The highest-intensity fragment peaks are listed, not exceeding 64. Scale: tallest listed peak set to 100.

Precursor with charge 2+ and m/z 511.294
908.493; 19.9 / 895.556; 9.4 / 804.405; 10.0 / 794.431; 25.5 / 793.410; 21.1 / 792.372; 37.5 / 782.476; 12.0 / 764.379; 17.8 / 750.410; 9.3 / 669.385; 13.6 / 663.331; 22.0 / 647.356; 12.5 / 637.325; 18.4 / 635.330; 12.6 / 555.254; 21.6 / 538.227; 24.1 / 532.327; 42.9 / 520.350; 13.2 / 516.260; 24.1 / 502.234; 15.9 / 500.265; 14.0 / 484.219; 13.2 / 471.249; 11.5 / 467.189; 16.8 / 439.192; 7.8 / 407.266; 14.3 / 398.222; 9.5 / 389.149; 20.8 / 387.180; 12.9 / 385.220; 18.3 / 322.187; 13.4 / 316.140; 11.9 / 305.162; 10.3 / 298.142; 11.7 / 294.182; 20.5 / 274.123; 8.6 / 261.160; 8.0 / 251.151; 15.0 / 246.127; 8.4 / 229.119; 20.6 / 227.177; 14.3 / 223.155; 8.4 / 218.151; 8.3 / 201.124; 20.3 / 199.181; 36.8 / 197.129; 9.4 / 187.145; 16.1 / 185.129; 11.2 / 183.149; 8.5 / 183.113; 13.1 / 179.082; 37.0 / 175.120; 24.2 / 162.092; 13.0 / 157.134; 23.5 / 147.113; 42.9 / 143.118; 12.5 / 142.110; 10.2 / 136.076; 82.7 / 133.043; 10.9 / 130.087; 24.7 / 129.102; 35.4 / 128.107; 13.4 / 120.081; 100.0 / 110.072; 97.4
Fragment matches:
147.11,y1 +K
294.18,y2 +F
407.27,y3 +L
520.35,y4 +L
908.49,y7 +DC(cam)I
229.12,b2 +LD
389.15,b3 +C(cam)
502.23,b4 +I
129.10,y1-18
130.09,y1-17
484.22,b4-18
201.12,a2
120.08,immonium F
133.04,immonium C(cam)
Putative peptide: LDC(cam)ILLFK
Estimated probability: 99%
Formula: C48H80N10O12S | Matched intensity: 28% | Order taken from the database: none

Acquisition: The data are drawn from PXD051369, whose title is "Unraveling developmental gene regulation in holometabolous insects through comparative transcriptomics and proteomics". Sample origin: Bombyx mori. Sample details: material: whole animal; time: pupa, day 3 post-pupation; stage: pupa. Protease for the digest: trypsin. The peptide ions were fragmented by HCD; the mass spectrometer was Orbitrap Exploris 480.